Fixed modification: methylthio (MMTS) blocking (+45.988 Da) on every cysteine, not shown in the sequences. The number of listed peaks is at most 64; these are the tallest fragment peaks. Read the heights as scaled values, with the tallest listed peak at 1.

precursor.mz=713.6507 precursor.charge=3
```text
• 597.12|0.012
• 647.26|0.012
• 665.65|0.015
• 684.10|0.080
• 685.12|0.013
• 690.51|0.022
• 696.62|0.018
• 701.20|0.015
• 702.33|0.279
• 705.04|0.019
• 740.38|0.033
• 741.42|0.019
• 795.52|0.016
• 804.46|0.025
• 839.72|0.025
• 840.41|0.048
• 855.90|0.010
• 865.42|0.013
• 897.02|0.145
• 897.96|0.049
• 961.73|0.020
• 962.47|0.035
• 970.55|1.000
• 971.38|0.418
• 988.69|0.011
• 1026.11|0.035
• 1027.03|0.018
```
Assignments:
ion	m/z
y11 2+	740.38
y12 2+	804.46
y14 2+	897.02
y15 2+	970.55
Candidate sequences:
  AQFNAQIHEFNEICWDK - probable
Mods: only the fixed ones | Monoisotopic mass: 2137.9350 Da | Error: -2.2 ppm | Observed mass: 2137.930 Da | Residues the ladder does not order: A1-Q2, N4-A5, I7-K17

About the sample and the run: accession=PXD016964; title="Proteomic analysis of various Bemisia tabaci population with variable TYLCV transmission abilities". Sample source (organism): Bemisia tabaci. Sample conditions: material: whole adult insects; medium: cotton seedlings. Proteolysis: trypsin. MS used: LTQ Orbitrap Velos. MS2 resolution: low (0.5 m/z tolerance).